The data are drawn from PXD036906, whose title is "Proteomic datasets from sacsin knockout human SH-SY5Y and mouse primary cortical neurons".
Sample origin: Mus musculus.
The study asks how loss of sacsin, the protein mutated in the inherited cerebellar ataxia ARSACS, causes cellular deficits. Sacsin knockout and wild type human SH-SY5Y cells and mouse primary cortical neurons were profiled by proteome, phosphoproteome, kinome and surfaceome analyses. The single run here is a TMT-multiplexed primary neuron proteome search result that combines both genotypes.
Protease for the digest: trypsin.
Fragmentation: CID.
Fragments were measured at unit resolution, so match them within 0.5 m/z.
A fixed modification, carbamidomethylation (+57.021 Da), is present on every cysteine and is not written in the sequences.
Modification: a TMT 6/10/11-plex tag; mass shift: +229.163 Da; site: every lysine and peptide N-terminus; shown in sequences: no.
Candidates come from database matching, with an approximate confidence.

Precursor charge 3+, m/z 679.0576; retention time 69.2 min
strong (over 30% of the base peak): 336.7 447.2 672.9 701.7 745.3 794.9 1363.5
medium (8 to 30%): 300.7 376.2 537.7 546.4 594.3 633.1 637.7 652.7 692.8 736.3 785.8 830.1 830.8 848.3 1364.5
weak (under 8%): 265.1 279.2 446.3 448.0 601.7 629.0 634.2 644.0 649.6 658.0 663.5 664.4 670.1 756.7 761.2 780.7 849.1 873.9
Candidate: RGNN[Deamidated]TTSLLSQSVAK
Confidence: moderate, 80%
Close rivals: RGN[Deamidated]NTTSLLSQSVAK, very weak, 15%
The fragments leave the site open.
From protein: Cytochrome b-c1 complex subunit 2, mitochondrial (Uqcrc2, Q9DB77)
Residues: 301-315
Labelled peaks under the best match: 279.2 [b_3^2+], 336.7 [b_4^2+], 376.2 [y_1], 447.2 [y_2], 448.0 [y_2 M+1], 537.7 [b_8^2+ or y_8^2+], 546.4 [y_3], 594.3 [b_9^2+], 633.1 [y_4], 634.2 [y_4 M+1], 637.7 [b_10^2+], 672.9 [parent-H2O^3+], 692.8 [b_11-H2O^2+], 701.7 [b_11^2+], 736.3 [b_12-H2O^2+], 745.3 [b_12^2+], 761.2 [y_5], 785.8 [b_13-H2O^2+], 794.9 [b_13^2+], 830.8 [b_14^2+], 848.3 [y_6], 849.1 [y_6 M+1], 1363.5 [y_11], 1364.5 [y_11 M+1]